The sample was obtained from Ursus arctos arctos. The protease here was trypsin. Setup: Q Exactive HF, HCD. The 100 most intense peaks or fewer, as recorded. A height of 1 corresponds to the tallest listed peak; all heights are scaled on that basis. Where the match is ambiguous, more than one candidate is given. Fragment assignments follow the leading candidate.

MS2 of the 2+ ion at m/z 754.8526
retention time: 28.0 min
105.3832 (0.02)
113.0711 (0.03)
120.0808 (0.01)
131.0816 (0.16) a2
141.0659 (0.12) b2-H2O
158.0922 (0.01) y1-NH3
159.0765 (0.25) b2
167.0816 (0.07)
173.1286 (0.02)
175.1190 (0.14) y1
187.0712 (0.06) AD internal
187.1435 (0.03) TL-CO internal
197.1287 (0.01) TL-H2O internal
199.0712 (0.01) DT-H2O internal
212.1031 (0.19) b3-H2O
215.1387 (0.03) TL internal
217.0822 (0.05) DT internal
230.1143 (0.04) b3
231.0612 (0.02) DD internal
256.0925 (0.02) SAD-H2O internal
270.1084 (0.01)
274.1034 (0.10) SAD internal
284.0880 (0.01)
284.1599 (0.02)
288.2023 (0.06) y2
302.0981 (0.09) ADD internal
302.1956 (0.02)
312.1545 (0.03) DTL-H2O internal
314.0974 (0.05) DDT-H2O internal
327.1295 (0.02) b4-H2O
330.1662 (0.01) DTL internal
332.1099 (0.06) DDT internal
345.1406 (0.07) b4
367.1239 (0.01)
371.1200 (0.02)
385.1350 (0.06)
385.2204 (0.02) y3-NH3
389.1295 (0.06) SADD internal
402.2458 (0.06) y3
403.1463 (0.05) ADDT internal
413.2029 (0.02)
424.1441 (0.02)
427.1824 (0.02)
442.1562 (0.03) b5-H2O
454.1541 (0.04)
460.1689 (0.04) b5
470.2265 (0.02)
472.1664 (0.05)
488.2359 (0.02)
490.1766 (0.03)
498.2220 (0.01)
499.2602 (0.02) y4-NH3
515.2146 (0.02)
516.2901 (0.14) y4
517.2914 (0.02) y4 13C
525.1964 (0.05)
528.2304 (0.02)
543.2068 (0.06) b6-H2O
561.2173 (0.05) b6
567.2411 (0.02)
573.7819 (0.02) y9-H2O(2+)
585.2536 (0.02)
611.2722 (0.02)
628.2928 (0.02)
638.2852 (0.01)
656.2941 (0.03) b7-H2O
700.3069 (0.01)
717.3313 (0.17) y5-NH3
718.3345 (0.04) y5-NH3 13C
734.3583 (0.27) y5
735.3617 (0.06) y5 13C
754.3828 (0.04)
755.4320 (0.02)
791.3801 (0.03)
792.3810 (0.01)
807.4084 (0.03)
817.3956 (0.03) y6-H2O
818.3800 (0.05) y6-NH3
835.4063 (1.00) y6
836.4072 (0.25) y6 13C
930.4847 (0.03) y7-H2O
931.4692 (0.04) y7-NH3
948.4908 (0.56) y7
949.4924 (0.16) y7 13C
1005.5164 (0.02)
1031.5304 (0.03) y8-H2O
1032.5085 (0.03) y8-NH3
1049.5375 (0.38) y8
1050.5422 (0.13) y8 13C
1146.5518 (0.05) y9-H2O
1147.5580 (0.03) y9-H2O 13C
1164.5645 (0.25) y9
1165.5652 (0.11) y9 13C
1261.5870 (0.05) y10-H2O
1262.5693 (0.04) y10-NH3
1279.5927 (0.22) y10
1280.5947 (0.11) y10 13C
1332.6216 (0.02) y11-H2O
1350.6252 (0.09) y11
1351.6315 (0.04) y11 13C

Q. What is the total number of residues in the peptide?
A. A total of 13 residues.

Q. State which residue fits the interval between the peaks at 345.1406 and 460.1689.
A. A gap of 115.0283 fits aspartate (D), residue mass 115.0269.

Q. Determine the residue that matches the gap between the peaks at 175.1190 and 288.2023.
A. Observed difference: 113.0833. Matching residue: leucine or isoleucine (L/I). Residue mass: 113.0841.

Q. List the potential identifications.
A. ASADDTLTW(+31.99)NNLR (0.90)

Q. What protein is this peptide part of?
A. Serotransferrin (TF, A0A452RUE7, Ursus americanus), residues 460 to 472; it is shared, with other genes numbering 2.

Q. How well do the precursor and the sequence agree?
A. Theory gives m/z 754.8524; the error is then +0.2 ppm.

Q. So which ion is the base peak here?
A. For m/z 835.4063, the assignment is y6: the last 6 residues (TWNNLR), charge 1+.

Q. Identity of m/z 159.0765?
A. The signal at m/z 159.0765 corresponds to b2, namely the first 2 residues (AS), charge 1+.